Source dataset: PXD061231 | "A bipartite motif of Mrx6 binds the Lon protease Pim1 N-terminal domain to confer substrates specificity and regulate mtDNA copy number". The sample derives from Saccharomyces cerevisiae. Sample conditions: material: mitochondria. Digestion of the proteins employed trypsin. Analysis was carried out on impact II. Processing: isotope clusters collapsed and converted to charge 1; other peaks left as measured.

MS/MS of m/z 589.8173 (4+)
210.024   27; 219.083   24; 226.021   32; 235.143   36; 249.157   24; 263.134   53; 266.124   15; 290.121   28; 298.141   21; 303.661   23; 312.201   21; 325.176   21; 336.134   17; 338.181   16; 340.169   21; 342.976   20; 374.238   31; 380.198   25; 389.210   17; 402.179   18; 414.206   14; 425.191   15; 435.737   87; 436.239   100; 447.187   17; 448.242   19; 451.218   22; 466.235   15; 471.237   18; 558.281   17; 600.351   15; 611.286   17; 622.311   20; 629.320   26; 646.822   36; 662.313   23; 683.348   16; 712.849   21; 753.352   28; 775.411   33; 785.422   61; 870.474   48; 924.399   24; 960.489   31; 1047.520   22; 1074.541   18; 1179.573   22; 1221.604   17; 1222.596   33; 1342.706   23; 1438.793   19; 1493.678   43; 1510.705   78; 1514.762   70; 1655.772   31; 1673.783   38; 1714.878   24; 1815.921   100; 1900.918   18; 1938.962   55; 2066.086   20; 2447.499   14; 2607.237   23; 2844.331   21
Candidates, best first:
#1 ILNSLTSLGDVKTNDPEEVRR (90%)
Molecular formula: C99H170N30O36
Calculated mass: 2355.2394 Da
Source protein: Required for respiratory growth protein 1, mitochondrial (RRG1, Q12167)
Location: 100-120
Taxon: Saccharomyces cerevisiae
Neutral mass: 2355.240 Da
Annotated peaks: [(785.422, "y6"), (558.281, "y9^2+"), (1342.706, "y11"), (448.242, "y11^3+"), (1514.762, "y13"), (1714.878, "y15"), (1815.921, "y16"), (1438.793, "b14-H2O")]